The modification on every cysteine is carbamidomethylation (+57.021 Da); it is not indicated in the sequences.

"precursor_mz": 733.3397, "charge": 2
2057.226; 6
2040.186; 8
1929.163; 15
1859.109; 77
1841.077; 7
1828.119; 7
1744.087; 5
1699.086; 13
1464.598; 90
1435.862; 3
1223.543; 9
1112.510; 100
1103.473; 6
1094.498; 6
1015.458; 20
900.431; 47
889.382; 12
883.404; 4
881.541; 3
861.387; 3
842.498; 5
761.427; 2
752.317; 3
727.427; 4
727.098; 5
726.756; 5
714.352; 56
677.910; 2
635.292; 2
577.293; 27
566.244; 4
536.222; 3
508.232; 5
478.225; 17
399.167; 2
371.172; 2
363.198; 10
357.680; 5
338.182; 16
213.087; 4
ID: (-17.03)-QLEPDWHVDTSR
Assignment confidence: 99%
Monoisotopic mass: 1464.6634 Da; Mass error: +1.0 ppm; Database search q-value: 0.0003; Taxon: Physcomitrium patens; Measured neutral mass: 1464.665 Da; Order not fixed by the main ion series: Q1-E3, T10-R12
Peak assignments: y3 363.198, y4 478.225, y5 577.293, y6 714.352, y6++ 357.680, y7 900.431, y8 1015.458, y8++ 508.232, y9 1112.510, b5 566.244, b6 752.317, b7 889.382, b9 1103.473, y7-NH3 883.404, y9-H2O 1094.498, y10-H2O 1223.543, a7 861.387, PD internal 213.087, PDW internal 399.167, PDWH internal 536.222, PDWHV internal 635.292

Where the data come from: The sample material stems from Physcomitrium patens. Proteolysis: trypsin. The spectra were recorded on LTQ Orbitrap Velos.